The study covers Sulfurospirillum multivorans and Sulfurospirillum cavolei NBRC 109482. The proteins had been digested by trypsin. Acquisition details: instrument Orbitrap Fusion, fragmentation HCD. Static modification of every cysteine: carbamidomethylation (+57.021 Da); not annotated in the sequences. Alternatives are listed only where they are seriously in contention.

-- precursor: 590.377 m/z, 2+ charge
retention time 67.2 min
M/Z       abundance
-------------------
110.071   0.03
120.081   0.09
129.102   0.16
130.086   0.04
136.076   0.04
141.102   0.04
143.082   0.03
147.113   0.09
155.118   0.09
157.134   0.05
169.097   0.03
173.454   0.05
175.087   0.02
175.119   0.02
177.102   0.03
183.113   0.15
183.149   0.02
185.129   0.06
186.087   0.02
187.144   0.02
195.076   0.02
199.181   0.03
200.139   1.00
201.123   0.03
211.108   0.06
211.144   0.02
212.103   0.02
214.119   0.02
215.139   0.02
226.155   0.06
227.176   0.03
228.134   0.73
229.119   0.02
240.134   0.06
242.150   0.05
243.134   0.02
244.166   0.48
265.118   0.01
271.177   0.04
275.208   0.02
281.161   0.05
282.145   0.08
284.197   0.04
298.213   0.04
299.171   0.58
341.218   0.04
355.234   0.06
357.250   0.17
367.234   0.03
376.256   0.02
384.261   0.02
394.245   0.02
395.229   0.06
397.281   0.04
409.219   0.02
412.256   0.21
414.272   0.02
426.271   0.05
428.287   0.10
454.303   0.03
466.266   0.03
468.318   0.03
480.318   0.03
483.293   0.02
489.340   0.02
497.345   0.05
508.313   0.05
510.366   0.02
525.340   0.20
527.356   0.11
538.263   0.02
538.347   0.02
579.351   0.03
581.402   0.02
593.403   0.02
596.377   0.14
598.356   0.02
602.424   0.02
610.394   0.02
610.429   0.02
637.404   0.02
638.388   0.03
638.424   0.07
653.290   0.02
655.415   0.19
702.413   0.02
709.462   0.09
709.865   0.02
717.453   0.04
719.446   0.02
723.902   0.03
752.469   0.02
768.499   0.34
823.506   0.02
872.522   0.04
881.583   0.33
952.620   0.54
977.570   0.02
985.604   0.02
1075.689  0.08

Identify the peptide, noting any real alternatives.
NLALLQVALPK
Assignment confidence: firm

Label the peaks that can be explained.
147.113: y1
244.166: y2
357.250: y3
428.287: y4
527.356: y5
655.415: y6
768.499: y7
881.583: y8
952.620: y9
228.134: b2
299.171: b3
412.256: b4
525.340: b5
752.469: b7
823.506: b8
129.102: y1-18
130.086: y1-17
226.155: y2-18
638.388: y6-17
211.108: b2-17
281.161: b3-18
282.145: b3-17
394.245: b4-18
395.229: b4-17
508.313: b5-17
200.139: a2
271.177: a3
384.261: a4
497.345: a5
157.134: internal-LA-28
183.149: internal-LP-28
185.129: internal-LA
199.181: internal-LL-28
211.144: internal-LP
227.176: internal-LL
242.150: internal-LQ
284.197: internal-VAL
298.213: internal-LAL
341.218: internal-LQV
355.234: internal-LLQ
426.271: internal-ALLQ
454.303: internal-LLQV

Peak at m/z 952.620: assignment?
m/z 952.620 is identified as y9, representing the last 9 residues (ALLQVALPK), charge 1+.

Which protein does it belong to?
Cell division protein FtsX (CFH80_00940, A0A2D3W9U4, Sulfurospirillum cavolei), residues 87 to 97; number of other genes with the same peptide: 1.